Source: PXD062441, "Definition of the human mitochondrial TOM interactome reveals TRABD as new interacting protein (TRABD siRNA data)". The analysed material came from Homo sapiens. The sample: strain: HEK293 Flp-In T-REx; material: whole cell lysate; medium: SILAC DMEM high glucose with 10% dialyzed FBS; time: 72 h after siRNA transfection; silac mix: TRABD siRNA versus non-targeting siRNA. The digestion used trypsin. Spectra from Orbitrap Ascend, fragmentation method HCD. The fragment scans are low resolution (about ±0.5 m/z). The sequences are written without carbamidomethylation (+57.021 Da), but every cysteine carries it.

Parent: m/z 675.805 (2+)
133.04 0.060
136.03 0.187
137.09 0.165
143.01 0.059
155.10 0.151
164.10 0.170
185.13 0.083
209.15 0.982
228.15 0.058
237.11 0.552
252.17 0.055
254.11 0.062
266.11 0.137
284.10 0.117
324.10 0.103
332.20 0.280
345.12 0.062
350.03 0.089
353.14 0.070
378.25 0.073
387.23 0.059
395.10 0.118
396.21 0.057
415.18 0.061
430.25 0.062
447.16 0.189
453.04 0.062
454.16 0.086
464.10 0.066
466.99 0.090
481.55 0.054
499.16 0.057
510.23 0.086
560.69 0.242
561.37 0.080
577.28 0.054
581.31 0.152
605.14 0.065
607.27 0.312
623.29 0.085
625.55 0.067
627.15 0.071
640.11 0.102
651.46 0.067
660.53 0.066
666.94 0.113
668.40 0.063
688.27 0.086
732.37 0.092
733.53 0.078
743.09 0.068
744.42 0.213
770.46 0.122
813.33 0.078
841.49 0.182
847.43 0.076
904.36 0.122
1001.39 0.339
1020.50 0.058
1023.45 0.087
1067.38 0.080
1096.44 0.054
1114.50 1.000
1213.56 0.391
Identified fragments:
- 136.03: imm. Y
- 155.10: y1
- 209.15: a2
- 237.11: b2
- 266.11: y2-H2O
- 284.10: y2
- 332.20: b3-H2O
- 430.25: y3-NH3
- 447.16: y3
- 510.23: b4
- 581.31: b5
- 607.27: y4
- 666.94: parent-H2O++
- 744.42: b6
- 770.46: y5
- 841.49: y6
- 904.36: b7
- 1001.39: y7
- 1067.38: b8
- 1096.44: y8-H2O
- 1114.50: y8
- 1213.56: y9
Candidate sequences:
- HVLCAYCYEK(+8.01): near certain
Mods: a heavy SILAC label on K10
Formula: C53[13C]6H87N13[15N]2O17S2
Theoretical neutral mass: 1349.5988 Da
Backbone bonds with an ion: 9 of 9
Order taken from the database: none